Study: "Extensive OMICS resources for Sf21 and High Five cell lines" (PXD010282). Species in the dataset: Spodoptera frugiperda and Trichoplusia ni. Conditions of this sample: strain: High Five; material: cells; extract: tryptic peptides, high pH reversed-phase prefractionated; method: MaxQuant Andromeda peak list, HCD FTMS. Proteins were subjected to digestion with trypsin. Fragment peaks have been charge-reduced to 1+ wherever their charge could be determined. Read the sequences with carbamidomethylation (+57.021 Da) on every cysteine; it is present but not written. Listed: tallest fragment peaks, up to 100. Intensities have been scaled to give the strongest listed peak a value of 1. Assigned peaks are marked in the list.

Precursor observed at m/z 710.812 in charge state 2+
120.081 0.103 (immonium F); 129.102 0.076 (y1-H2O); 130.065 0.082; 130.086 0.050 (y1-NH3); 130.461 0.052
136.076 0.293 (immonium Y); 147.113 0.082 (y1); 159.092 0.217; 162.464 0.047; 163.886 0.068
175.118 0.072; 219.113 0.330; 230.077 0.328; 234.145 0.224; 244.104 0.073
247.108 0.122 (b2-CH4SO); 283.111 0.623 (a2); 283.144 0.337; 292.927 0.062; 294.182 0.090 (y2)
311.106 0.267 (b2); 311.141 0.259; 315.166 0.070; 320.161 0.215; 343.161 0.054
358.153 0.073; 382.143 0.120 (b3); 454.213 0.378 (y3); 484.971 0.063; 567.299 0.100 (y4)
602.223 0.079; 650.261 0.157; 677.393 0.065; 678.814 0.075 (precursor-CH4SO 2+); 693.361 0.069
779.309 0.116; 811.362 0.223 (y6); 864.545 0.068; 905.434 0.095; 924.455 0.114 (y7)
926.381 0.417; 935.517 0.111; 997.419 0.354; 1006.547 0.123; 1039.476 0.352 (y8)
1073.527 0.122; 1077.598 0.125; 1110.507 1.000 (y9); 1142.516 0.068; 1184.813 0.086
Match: M[+15.9949]YADIDEICFK (secure, 99%)
Modified residues: oxidation on M1
Formula: C62H93N13O21S2
Monoisotopic mass: 1419.6050 Da
Backbone bonds with an ion: 8 of 10
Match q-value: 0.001
Protein: Farnesyl pyrophosphate synthase (LOC113504364, A0A7E5WP20)
Position in protein: 256-266
Taxon: Trichoplusia ni
Neutral mass: 1419.609 Da
Order not fixed by the main ion series: M1-Y2, D6-E7